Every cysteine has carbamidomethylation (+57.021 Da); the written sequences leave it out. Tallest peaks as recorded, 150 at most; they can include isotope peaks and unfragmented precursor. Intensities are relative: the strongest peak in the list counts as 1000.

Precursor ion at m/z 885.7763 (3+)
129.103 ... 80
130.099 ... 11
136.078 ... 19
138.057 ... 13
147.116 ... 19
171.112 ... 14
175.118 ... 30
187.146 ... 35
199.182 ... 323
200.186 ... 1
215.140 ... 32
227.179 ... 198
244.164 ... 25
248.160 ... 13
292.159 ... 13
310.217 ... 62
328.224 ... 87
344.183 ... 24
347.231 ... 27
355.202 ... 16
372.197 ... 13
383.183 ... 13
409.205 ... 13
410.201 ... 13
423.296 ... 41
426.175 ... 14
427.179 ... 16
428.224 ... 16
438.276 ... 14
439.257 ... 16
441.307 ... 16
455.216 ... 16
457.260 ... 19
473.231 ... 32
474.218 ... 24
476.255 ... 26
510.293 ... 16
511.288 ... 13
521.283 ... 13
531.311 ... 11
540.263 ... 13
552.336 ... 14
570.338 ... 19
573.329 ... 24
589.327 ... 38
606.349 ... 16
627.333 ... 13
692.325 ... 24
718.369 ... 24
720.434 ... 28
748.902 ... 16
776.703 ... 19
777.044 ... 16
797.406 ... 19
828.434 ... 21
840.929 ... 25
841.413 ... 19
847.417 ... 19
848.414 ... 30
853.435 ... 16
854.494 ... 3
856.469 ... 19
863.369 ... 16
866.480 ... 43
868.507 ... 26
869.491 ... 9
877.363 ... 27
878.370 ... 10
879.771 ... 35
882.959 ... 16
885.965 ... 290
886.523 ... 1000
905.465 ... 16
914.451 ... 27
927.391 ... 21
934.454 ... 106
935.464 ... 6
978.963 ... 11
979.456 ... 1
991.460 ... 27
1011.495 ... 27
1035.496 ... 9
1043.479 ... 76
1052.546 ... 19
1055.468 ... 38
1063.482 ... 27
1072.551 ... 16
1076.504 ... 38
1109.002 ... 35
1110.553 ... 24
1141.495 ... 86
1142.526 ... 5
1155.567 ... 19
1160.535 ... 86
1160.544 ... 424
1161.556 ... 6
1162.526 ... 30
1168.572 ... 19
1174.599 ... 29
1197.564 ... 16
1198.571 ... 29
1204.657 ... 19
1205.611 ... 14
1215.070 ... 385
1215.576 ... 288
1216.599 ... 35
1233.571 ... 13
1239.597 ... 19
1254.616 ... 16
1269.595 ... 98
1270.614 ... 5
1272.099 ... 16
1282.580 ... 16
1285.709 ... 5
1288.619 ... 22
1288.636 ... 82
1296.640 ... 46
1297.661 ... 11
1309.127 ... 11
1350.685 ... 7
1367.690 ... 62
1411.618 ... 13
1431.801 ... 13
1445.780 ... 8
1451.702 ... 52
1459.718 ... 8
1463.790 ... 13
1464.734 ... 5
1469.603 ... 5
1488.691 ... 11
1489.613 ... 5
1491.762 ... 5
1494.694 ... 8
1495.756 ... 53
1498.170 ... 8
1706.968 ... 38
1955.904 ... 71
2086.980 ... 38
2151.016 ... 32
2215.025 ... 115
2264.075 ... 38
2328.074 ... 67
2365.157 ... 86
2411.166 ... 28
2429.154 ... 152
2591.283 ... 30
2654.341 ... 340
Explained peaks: 1160.54 = y10, 1215.07 = y20^2, 199.18 = a2, 1215.58 = y20^2 iso1, 227.18 = b2, 2429.15 = y20, 2215.03 = y18, 934.45 = y8, 328.22 = b3, 1288.64 = y11, 1043.48 = y17^2, 2328.07 = y19, 310.22 = b3-H2O, 1367.69 = b11, 1495.76 = b12, 1451.70 = y12, 423.30 = b4-H2O, 2264.08 = b19-NH3, 1076.50 = b9, 589.33 = y5, 187.15 = int(IT-CO), 879.77 = precursor-H2O^3, 215.14 = int(IT), 2151.02 = y18-CH4SO, 175.12 = y1, 2411.17 = y20-H2O, 914.45 = y15^2, 1063.48 = y9, 476.26 = y4, 840.93 = y14^2, 718.37 = y6, 344.18 = int(TLE), 828.43 = b7, 776.70 = y19^3, 136.08 = Imm-Y, 847.42 = y7, 441.31 = b4, 777.04 = y19^3 iso1, 552.34 = b5-H2O, 978.96 = y16^2, 935.46 = y8 iso1, 1161.56 = y10 iso1, 1142.53 = y10-H2O, 200.19 = a2 iso1, 979.46 = y16^2 iso1
Interpretation: LITLEEEM[Oxidation]TKYKPESEELTAER
Match probability: 0.99
Modifications: oxidation on M8
Monoisotopic mass: 2654.2997 Da
Intensity explained: 46%
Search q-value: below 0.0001
Protein match: Protein disulfide-isomerase (P4HB, P07237)
Precursor neutral mass: 2654.307 Da

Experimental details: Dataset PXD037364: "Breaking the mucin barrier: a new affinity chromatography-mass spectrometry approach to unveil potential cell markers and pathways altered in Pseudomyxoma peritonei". Species in the dataset: Homo sapiens and Trypanosoma cruzi cruzi. The protease used was trypsin. The instrument was TripleTOF 6600.